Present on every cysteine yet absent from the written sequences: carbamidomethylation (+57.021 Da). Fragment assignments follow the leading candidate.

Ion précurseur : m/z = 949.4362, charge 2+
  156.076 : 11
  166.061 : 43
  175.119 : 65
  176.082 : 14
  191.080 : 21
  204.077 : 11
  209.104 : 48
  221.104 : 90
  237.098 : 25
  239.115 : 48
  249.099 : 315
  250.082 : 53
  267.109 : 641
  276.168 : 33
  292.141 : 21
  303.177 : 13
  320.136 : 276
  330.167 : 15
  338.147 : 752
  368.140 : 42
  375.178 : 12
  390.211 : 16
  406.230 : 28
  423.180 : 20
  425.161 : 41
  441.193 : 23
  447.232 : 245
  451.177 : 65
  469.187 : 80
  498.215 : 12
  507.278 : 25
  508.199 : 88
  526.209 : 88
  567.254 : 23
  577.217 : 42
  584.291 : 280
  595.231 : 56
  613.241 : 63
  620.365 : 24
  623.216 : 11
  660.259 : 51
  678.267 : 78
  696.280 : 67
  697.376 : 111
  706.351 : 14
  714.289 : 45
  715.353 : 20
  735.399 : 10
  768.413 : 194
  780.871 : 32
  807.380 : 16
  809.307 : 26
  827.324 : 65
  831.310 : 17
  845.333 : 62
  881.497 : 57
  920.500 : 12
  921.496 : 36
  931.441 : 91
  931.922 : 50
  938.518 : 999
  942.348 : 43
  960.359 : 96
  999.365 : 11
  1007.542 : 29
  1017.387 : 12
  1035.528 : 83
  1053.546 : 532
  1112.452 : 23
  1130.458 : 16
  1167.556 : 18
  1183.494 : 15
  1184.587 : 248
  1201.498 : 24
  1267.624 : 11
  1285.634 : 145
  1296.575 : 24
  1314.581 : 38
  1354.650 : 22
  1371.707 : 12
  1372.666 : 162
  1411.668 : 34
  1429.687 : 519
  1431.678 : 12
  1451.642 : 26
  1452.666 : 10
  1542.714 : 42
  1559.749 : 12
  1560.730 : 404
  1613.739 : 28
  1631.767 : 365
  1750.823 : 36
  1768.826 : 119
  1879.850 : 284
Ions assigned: 175.119 = y1, 276.168 = y2, 390.211 = y3, 447.232 = y4, 584.291 = y5, 697.376 = y6, 768.413 = y7, 881.497 = y8, 938.518 = y9, 1053.546 = y10, 1184.587 = y11, 1285.634 = y12, 1372.666 = y13, 1429.687 = y14, 715.353 = y14^2, 1560.730 = y15, 780.871 = y15^2, 1631.767 = y16, 1768.826 = y17, 267.109 = b2, 338.147 = b3, 469.187 = b4, 526.209 = b5, 613.241 = b6, 714.289 = b7, 845.333 = b8, 960.359 = b9, 1017.387 = b10, 1130.458 = b11, 1201.498 = b12, 1314.581 = b13, 1451.642 = b14, 920.500 = y9-H2O, 921.496 = y9-NH3, 1035.528 = y10-H2O, 1167.556 = y11-NH3, 1267.624 = y12-H2O, 1354.650 = y13-H2O, 1411.668 = y14-H2O, 1542.714 = y15-H2O, 807.380 = y16-H2O^2, 1750.823 = y17-H2O, 249.099 = b2-H2O, 320.136 = b3-H2O, 451.177 = b4-H2O, 508.199 = b5-H2O, 595.231 = b6-H2O, 696.280 = b7-H2O, 827.324 = b8-H2O, 942.348 = b9-H2O, 999.365 = b10-H2O, 1112.452 = b11-H2O, 1183.494 = b12-H2O, 1296.575 = b13-H2O, 239.115 = a2, 441.193 = a4, 498.215 = a5, 209.104 = internal HA
ID: EHAMGSTMN(+0.98)GIALHGNTR
Confidence: very high
Modifications: deamidation on N9
Elemental formula: C76H124N26O27S2
Monoisotopic mass: 1896.8571 Da
Precursor error: +0.4 ppm
Share of listed intensity explained: 86%
Bonds covered: 17 of 17
Protein: Transketolase (tkt, A0ABY3Z9W4)
Location: 435-452
Taxon: Streptomyces rimosus
Neutral mass: 1896.858 Da

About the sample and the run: The sample material stems from Streptomyces rimosus subsp. rimosus. Recorded for this sample: material: cells. Digested with trypsin. Instrument of acquisition: Q Exactive HF. Where isotope peaks gave a fragment's charge, it was converted to its singly charged m/z.